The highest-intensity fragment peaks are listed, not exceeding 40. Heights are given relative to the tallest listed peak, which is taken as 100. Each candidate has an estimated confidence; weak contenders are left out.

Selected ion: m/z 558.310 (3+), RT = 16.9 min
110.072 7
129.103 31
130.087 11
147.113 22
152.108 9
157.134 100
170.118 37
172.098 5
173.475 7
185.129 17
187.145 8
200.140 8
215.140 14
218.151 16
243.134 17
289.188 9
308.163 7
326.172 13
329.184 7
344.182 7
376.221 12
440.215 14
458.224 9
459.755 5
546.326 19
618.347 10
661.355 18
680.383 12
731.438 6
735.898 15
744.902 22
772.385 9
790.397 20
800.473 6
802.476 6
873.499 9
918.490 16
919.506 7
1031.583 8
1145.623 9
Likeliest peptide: AIEK(+86.04)NLKEDGISAAK [90%]
Mods: hydroxyisobutyrylation on K4; Monoisotopic mass: 1671.9043 Da; Backbone bonds with an ion: 12 of 14; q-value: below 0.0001; From protein: Guanine nucleotide-binding protein G(o) subunit alpha (Gnao1, P18872); Species: Mus musculus; Order not fixed by the main ion series: A1-I2, G10-I11
Peak identities: 147.113 is y1 +K | 218.151 is y2 +A | 289.188 is y3 +A | 376.221 is y4 +S | 546.326 is y6 +GI | 661.355 is y7 +D | 790.397 is y8 +E | 918.490 is y9 +K | 459.755 is y9^2+ | 1031.583 is y10 +L | 1145.623 is y11 +N | 680.383 is y12^2+ +K(+86.04) | 744.902 is y13^2+ +E | 185.129 is b2 +AI | 129.103 is y1-H2O | 130.087 is y1-NH3 | 200.140 is y2-H2O | 772.385 is y8-H2O | 735.898 is y13-H2O^2+ | 157.134 is a2 | 215.140 is internal IE-CO | 243.134 is internal IE | 326.172 is internal EK(+86.04)-H2O | 329.184 is internal K(+86.04)N | 344.182 is internal EK(+86.04) | 440.215 is internal EK(+86.04)N-H2O | 458.224 is internal EK(+86.04)N

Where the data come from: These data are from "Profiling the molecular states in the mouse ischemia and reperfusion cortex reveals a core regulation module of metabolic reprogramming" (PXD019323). Source species: Mus musculus. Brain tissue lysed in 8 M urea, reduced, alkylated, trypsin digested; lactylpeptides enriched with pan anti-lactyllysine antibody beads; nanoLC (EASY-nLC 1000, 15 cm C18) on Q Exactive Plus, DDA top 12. The digest was prepared with trypsin. Data were collected with HCD fragmentation on Q Exactive Plus.